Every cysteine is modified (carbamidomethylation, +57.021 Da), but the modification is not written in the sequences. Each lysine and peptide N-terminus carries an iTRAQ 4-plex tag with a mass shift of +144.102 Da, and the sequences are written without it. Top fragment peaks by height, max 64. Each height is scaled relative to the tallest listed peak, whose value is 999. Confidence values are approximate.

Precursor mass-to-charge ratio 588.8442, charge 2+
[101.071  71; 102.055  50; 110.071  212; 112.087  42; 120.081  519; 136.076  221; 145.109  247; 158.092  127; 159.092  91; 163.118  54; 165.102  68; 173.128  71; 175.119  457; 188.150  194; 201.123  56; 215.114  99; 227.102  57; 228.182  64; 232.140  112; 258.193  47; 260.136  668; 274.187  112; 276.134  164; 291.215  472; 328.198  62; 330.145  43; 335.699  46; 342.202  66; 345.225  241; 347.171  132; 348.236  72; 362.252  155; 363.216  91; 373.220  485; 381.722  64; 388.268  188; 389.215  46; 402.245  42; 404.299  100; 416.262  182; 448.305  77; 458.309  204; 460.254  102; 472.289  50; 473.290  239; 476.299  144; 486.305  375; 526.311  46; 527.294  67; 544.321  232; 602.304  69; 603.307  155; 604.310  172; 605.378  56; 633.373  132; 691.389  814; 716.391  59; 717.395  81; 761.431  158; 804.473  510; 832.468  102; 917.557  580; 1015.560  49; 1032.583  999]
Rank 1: DLLFQALGR (secure)
PTMs: only the fixed ones | Chemical formula: C51[13C]3H89N14[15N]O14 | Calculated mass: 1175.6784 Da | Matched intensity: 59% | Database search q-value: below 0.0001 | Protein: Phenylalanine--tRNA ligase beta subunit (Farsb, Q9WUA2) | Location: 9-17 | Taxon: Mus musculus | Measured neutral mass: 1175.674 Da | Stretches of unproven order: none
Assigned peaks: 175.119 y1, 232.140 y2, 345.225 y3, 416.262 y4, 544.321 y5, 691.389 y6, 804.473 y7, 917.557 y8, 260.136 b1, 373.220 b2, 486.305 b3, 633.373 b4, 761.431 b5, 832.468 b6, 158.092 y1-NH3, 215.114 y2-NH3, 328.198 y3-NH3, 527.294 y5-NH3, 458.309 a3, 605.378 a4, 276.134 FQ internal, 347.171 FQA internal, 460.254 LFQA internal, 101.071 Q immonium, 112.087 R-NH3 immonium, 120.081 F immonium, 145.109 tag ion

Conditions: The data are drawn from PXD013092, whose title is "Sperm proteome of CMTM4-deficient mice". Sample source (organism): Mus musculus. Sample details: material: sperm; itraq mix: Cmtm4 knockout and wild type. The protease here was trypsin. Spectra were acquired on Q Exactive.